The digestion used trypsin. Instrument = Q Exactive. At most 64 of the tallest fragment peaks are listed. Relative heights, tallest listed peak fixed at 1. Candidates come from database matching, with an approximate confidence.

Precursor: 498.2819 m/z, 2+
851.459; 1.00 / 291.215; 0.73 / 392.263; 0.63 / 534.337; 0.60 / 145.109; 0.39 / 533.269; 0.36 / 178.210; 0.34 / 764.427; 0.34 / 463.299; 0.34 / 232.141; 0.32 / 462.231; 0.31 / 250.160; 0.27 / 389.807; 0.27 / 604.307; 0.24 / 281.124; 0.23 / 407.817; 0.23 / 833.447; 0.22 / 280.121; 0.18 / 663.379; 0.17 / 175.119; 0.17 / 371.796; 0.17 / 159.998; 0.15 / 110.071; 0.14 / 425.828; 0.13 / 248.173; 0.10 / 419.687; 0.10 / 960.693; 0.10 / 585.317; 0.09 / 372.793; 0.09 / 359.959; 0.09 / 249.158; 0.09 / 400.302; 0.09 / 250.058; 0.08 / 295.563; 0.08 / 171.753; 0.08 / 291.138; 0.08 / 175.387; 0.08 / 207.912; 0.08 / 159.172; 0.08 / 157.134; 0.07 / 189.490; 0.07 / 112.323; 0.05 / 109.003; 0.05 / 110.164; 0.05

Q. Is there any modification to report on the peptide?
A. Yes. What should be reported: an iTRAQ 4-plex tag on the N-terminus and an iTRAQ 4-plex tag on K7.

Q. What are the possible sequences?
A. (itraq4)-STEAATK(itraq4) [0.99]

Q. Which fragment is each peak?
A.
y1	291.22
y2	392.26
y4	534.34
whole tag	145.11
b4	533.27
y6	764.43
y3	463.30
b1	232.14
b3	462.23
b5	604.31
y5	663.38

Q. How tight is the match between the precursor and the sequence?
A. The calculated m/z is 498.2842, so the error is -4.6 ppm.